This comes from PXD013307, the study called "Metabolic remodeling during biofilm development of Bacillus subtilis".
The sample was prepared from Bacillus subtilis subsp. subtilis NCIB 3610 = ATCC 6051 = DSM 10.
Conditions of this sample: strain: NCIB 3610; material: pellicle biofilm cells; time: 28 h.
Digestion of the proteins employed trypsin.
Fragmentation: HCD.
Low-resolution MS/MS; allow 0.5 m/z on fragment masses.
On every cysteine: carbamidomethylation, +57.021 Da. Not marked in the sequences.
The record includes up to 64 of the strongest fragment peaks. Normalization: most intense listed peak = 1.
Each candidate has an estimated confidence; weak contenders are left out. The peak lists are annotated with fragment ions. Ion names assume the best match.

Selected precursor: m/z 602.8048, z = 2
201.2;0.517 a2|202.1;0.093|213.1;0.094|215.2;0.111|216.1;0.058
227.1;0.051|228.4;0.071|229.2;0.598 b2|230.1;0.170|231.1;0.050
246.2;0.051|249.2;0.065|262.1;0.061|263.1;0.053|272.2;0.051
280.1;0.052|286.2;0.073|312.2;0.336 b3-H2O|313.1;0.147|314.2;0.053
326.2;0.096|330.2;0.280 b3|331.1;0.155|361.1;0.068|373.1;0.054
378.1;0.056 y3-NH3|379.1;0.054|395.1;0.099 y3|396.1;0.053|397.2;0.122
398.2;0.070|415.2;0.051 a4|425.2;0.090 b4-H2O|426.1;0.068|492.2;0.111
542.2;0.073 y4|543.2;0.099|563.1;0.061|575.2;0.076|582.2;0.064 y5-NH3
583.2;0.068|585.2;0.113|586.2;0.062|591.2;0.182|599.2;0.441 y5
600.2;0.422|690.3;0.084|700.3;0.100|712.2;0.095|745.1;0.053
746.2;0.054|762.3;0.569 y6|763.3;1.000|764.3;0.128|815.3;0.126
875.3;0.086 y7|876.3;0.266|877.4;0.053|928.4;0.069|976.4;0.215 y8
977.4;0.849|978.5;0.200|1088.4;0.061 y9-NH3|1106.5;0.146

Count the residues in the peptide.
10 residues.

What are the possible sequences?
* VETIYGFGYR: confident

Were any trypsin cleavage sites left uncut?
No, none.

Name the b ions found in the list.
b2 and b3.

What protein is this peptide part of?
Transcriptional regulatory protein CssR (cssR, O32192), residues 212 to 221.

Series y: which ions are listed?
y3, y4, y5, y6, y7 and y8.